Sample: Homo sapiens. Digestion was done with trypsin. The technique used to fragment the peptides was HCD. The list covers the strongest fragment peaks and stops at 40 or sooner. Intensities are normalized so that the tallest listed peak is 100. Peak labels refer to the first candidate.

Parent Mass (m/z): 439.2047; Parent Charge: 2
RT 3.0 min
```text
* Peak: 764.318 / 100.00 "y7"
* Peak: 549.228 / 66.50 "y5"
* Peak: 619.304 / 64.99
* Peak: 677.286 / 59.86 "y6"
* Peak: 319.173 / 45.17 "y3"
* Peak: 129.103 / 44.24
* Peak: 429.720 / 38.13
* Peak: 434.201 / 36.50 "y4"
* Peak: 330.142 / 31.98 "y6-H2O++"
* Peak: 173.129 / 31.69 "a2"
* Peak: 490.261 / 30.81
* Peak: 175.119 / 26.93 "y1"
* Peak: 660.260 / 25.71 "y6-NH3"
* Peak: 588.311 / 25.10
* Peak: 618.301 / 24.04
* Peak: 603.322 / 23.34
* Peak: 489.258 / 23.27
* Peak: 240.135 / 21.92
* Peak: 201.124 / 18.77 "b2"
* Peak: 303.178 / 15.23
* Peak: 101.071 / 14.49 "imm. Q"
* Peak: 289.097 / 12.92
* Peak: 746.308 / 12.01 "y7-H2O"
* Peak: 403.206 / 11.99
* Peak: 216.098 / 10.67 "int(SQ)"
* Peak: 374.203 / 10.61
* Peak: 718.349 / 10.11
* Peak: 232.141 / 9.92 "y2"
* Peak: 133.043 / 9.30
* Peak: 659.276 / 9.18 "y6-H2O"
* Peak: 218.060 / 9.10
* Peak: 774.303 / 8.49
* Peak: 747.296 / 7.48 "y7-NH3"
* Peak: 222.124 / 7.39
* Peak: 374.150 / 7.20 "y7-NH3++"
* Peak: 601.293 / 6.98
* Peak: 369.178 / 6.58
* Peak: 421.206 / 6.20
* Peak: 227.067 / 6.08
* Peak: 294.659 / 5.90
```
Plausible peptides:
1) LSQDDSGR, 0.99
PTMs: none
Elemental formula: C33H56N12O16
Calculated mass: 876.3937 Da
Backbone bonds with an ion: 7 of 7
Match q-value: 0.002
Precursor neutral mass: 876.395 Da
Specificity: one end was not made by the enzyme
Residues whose order the peaks leave open: none